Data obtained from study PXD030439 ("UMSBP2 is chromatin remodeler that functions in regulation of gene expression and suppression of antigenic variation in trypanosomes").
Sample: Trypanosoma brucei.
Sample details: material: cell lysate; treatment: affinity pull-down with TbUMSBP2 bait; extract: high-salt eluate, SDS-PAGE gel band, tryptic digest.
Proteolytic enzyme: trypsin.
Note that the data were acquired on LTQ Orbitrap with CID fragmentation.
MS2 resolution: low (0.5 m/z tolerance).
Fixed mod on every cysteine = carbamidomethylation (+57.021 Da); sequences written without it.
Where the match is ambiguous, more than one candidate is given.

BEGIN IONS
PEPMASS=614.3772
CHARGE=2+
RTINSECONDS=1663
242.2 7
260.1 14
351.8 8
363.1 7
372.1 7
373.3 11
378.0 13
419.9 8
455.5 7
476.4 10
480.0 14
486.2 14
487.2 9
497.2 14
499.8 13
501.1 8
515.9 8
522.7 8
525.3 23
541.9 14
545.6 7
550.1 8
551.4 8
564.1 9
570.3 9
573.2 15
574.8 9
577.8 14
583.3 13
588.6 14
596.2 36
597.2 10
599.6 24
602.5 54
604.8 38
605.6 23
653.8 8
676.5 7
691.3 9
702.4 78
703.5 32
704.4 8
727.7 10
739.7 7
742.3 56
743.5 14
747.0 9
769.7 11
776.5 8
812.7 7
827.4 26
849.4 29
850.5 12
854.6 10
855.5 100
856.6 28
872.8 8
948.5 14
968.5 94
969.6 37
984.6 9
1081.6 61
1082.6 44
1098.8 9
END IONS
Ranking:
- SRIENAAILLK 0.99
Modified residues: none; Molecular formula: C54H98N16O16; Monoisotopic mass: 1226.7347 Da; Precursor mass error: +4.2 ppm; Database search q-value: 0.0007; From protein: Intraflagellar transport protein 57/55 (Tb10.26.0670, Q389K8); Location: 245-255; Organism: Trypanosoma brucei; Observed mass: 1226.740 Da; Residues the ladder does not order: S1-R2, I3-I8
Labelled peaks: 242.2 -> y2-H2O, 260.1 -> y2, 373.3 -> y3, 486.2 -> b4 or y4, 583.3 -> b5-NH3, 742.3 -> y7 or b7, 855.5 -> b8, 856.6 -> b8 13C, 968.5 -> b9, 969.6 -> b9 13C, 984.6 -> y9, 1081.6 -> b10, 1082.6 -> b10 13C